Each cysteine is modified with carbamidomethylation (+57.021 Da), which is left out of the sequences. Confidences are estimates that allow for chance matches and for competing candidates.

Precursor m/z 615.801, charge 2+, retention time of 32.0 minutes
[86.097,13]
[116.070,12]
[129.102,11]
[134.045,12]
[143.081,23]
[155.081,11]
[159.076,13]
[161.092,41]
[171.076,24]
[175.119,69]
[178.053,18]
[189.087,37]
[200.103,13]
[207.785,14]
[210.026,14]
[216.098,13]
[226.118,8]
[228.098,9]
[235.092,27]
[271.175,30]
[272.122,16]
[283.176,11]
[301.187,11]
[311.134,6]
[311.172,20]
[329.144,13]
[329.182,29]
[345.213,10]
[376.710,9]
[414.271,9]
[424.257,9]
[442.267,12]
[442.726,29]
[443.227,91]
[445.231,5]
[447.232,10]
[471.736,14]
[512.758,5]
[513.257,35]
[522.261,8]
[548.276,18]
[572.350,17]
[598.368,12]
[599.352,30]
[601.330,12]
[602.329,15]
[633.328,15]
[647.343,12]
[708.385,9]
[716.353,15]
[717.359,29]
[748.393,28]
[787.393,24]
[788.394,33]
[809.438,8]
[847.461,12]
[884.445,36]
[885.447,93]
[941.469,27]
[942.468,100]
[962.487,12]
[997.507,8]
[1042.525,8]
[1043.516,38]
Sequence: TSTGPADRPLTD - 99%
Modifications: none; Elemental formula: C50H83N15O21; Backbone bonds with an ion: 9 of 11; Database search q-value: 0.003; Protein: Peptidyl-prolyl cis-trans isomerase (RAM_00175, A0A9R0NQ25); Species: Amycolatopsis mediterranei; Termini: one end was not made by the enzyme; Residues the ladder does not order: T1-S2, P9-L10
Peak assignments:
161.09: a2
189.09: b2
884.45: y8
442.73: y8++
235.09: y2
941.47: y9
171.08: b2-H2O
787.39: y7
272.12: b3-H2O
716.35: y6
329.14: b4-H2O
86.10: imm. L/I
601.33: y5
134.05: y1
226.12: int GPA
445.23: y4
512.76: y10-H2O++

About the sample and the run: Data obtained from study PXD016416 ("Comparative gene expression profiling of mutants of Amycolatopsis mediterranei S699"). Sample: Amycolatopsis mediterranei S699. Sample conditions: material: cells. Digestion was done with trypsin. What were the spectra measured on? Q Exactive.